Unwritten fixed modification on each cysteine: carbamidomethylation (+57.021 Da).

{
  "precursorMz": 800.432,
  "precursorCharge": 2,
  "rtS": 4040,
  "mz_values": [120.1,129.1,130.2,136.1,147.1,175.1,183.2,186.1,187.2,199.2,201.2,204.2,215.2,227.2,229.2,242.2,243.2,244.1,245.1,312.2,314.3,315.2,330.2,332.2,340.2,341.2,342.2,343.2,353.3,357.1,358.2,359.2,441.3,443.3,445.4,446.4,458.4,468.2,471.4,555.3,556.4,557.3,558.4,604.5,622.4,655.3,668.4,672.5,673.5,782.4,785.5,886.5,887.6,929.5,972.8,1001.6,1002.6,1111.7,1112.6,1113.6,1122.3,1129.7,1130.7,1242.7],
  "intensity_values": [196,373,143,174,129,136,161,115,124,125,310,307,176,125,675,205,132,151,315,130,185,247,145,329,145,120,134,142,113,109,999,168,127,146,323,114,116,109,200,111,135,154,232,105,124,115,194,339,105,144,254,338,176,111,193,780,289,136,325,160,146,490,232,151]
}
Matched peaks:
147.1,y1
204.2,y2
332.2,y3
445.4,y4
558.4,y5
672.5,y6
785.5,y7
886.5,y8
1001.6,y9
1129.7,y10
1242.7,y11
229.2,b2
358.2,b3
471.4,b4
129.1,y1-H2O
186.1,y2-H2O
187.2,y2-NH3
314.3,y3-H2O
315.2,y3-NH3
1111.7,y10-H2O
1112.6,y10-NH3
340.2,b3-H2O
201.2,a2
330.2,a3
443.3,a4
359.2,b3 13C
446.4,y4 13C
673.5,y6 13C
887.6,y8 13C
1002.6,y9 13C
1113.6,y10-NH3 13C
1130.7,y10 13C
Assignment: IDELQDTLNLLQGK (confidence 99%)
Modified residues: none
Molecular formula: C69H118N18O25
Calculated mass: 1598.8516 Da
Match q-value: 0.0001
Taxon: Exaiptasia diaphana
Residues the ladder does not order: I1-D2

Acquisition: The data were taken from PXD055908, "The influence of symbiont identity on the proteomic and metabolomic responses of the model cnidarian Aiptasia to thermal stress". Sample organism: Exaiptasia diaphana. Recorded for this sample: material: host tissue fraction (symbionts removed). For digestion, trypsin was used. Acquisition details: instrument Orbitrap Fusion Lumos, fragmentation HCD. MS2 resolution: low (0.5 m/z tolerance).